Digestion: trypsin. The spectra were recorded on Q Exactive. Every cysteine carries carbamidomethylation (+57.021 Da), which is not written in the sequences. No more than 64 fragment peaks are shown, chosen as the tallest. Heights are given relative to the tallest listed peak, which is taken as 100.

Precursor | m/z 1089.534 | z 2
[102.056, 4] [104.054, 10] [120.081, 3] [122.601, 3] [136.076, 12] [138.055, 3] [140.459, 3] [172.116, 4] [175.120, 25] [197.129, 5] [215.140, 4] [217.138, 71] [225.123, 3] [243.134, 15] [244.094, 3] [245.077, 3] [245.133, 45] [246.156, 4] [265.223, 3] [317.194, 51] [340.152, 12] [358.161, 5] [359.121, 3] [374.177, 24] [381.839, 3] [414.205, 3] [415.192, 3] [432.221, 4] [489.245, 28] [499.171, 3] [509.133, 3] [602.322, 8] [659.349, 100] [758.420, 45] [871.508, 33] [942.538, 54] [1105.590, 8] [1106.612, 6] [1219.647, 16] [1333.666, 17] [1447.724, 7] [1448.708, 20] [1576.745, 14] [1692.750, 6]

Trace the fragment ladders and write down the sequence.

Neutral precursor mass: 2177.053 Da, from m/z 1089.534 at charge 2+.

y series, reading in from the C-terminus, initial value water plus a proton (19.018):
y1 175.120: +156.102 = R
y2 246.156: +71.036 = A
y3 317.194: +71.038 = A
y4 432.221: +115.027 = D
y5 489.245: +57.024 = G
y6 602.322: +113.077 = L/I
y7 659.349: +57.027 = G
y8 758.420: +99.071 = V
y9 871.508: +113.088 = L/I
y10 942.538: +71.030 = A
y11 1105.590: +163.052 = Y
y12 1219.647: +114.057 = N
y14 1447.724: +228.077 = a gap that fits M + P, or N + N (order open)
From the last y ion to the intact peptide (MH+): 730.34 = a gap that this step does not resolve

b ions in order from the N-terminus, measured from a proton (1.007):
b2 245.133: +244.126 = a gap that fits F + P, or L/I + M (order open)
b3 374.177: +129.044 = E
b 1576.745: +1202.568 = a gap that this step does not resolve

Joining the ladders at b 374.177 and y 1447.724: 357.17 = a gap that this step does not resolve

These singly charged ions give only part of the sequence: [gap 244.126]E[gap 357.17][gap 228.077]NYALVGLGDAAR. Mass does not tell L from I, so L stands for either.

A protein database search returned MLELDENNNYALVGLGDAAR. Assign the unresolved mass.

ML accounts for the 244.126 gap (calc. 244.125).
LDE accounts for the 357.17 gap (calc. 357.154).
NN accounts for the 228.077 gap (calc. 228.086).
The peptide's calculated mass is 2177.042 Da.

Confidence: almost certain
Peak assignments: {"y1": 175.120, "y2": 246.156, "y3": 317.194, "y4": 432.221, "y5": 489.245, "y6": 602.322, "y7": 659.349, "y8": 758.420, "y9": 871.508, "y10": 942.538, "y11": 1105.590, "y12": 1219.647, "y13": 1333.666, "y14": 1447.724, "b2": 245.133, "b3": 374.177, "b14": 1576.745, "y4-18": 414.205, "y4-17": 415.192, "a2": 217.138, "LE-28 internal": 215.140, "LE-18 internal": 225.123, "LE internal": 243.134, "EN internal": 244.094, "DE internal": 245.077, "ELD-18 internal": 340.152, "ELD internal": 358.161, "DEN internal": 359.121, "immonium E": 102.056, "immonium M": 104.054, "immonium Y": 136.076}